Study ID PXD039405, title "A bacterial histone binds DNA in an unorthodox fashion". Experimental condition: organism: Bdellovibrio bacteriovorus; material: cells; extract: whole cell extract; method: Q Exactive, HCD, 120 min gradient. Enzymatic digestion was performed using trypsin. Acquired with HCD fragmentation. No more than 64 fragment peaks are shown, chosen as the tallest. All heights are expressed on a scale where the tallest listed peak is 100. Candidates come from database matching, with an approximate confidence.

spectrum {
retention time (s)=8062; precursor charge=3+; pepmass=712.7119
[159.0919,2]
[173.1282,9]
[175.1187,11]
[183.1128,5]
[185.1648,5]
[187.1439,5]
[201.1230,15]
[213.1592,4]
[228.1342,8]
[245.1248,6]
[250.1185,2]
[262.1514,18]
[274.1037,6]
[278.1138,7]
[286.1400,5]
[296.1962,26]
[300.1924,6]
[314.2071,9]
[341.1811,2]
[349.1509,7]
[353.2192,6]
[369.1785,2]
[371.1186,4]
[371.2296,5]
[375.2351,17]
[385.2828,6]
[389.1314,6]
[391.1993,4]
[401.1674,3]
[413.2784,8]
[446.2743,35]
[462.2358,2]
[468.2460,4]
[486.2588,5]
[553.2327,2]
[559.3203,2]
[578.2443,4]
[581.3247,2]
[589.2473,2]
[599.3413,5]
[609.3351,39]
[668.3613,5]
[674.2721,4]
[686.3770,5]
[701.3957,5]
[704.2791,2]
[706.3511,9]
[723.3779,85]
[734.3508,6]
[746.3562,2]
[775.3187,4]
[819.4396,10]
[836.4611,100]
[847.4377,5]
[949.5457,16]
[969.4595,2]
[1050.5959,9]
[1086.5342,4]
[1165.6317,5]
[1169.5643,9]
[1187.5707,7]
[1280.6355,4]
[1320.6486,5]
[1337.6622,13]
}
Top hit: LSIVADSLGDDTILNYAISR
Confidence in the match: firm
Not ruled out: none found
Modified residues: none; Chemical formula: C93H154N24O33; Precursor error: +1.3 ppm; Observed mass: 2135.114 Da; Order taken from the database: L1-S2, A5-D6
Explained peaks:
a(2)	173.1282
y(1)	175.1187
b(2)-H2O	183.1128
internal IV-CO	185.1648
b(2)	201.1230
internal IV	213.1592
internal LN	228.1342
y(2)-NH3	245.1248
internal NY-CO	250.1185
y(2)	262.1514
internal ADS	274.1037
internal NY	278.1138
internal VAD	286.1400
b(3)-H2O	296.1962
internal SIV	300.1924
b(3)	314.2071
internal NYA	349.1509
internal SIVA	371.2296
y(3)	375.2351
a(4)	385.2828
internal GDDT	389.1314
internal LNY	391.1993
internal LGDD	401.1674
b(4)	413.2784
y(4)	446.2743
internal LNYA	462.2358
b(6)-H2O	581.3247
b(6)	599.3413
y(5)	609.3351
b(7)-H2O	668.3613
b(7)	686.3770
y(6)-NH3	706.3511
y(6)	723.3779
y(7)-NH3	819.4396
y(7)	836.4611
y(8)	949.5457
y(9)	1050.5959
b(11)	1086.5342
y(10)	1165.6317
b(12)-H2O	1169.5643
b(12)	1187.5707
y(11)	1280.6355
y(12)-NH3	1320.6486
y(12)	1337.6622